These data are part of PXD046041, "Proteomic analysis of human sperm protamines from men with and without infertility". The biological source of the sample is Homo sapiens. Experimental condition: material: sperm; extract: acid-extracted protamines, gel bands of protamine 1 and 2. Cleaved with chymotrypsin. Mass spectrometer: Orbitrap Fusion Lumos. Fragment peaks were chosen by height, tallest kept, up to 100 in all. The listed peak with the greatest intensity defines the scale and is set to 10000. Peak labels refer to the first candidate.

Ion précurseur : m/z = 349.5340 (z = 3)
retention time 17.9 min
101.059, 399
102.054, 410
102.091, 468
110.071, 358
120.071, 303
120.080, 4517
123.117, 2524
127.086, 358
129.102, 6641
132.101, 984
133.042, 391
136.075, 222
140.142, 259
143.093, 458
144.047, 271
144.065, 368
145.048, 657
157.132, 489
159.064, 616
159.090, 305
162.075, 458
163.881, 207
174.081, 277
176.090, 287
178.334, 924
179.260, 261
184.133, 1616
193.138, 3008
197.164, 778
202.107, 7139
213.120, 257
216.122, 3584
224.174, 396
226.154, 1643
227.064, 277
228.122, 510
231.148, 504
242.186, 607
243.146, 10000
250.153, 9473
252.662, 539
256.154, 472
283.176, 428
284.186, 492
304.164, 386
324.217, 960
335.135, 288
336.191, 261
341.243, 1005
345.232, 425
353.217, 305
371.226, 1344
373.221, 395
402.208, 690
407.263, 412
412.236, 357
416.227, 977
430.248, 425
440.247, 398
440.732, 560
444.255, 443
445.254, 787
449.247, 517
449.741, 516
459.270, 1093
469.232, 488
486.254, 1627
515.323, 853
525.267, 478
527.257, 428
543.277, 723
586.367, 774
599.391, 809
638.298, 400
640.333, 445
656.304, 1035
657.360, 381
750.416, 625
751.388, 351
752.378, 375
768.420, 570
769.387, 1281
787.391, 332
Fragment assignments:
  120.080 Imm-F
  486.254 b4
  371.226 b3
  132.101 y1
  543.277 b5
  750.416 b7-H2O
  242.186 b2
  768.420 b7
  252.662 y4++
  449.247 b8-H2O++
  449.741 b8-NH3++
  469.232 b4-NH3
  525.267 b5-H2O
  640.333 b6
  407.263 y3
  102.054 Imm-E
  224.174 b2-H2O
  751.388 b7-NH3
  787.391 y7-H2O
  353.217 b3-H2O
Proposed peptide: KLEDGPKFL, confident
Modifications: none | Theoretical neutral mass: 1045.5808 Da | Precursor mass error: -0.6 ppm | Cleavages seen: 7 of 8 | Neutral mass: 1045.580 Da